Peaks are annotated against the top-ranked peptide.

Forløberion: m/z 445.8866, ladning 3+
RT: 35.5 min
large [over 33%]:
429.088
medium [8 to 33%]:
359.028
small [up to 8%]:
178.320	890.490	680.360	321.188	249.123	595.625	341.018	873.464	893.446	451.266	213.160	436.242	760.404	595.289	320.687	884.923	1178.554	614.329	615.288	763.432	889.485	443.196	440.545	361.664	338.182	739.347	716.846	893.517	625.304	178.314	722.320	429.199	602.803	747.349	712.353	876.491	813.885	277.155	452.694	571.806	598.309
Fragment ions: 338.18 y2 | 451.27 y3 | 614.33 y4 | 598.31 z4 | 712.35 z5 | 602.80 z9++ | 722.32 b6 | 361.66 b6++ | 443.20 b7++ | 625.30 c5 | 739.35 c6 | 1178.55 c9
Proposed peptide: DHLQNNYLYR (90%)
Molecular formula: C59H86N18O18; Precursor mass error: +0.9 ppm; Share of listed intensity explained: 8%; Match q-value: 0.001; Neutral mass: 1334.638 Da

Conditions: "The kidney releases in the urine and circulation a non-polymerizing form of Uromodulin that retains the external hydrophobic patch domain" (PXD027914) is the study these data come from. Sample details: organism: Homo sapiens; method: Orbitrap Fusion Lumos, trypsin digest, EThcD. Proteins were proteolysed with trypsin. Ion dissociation was performed by EThcD.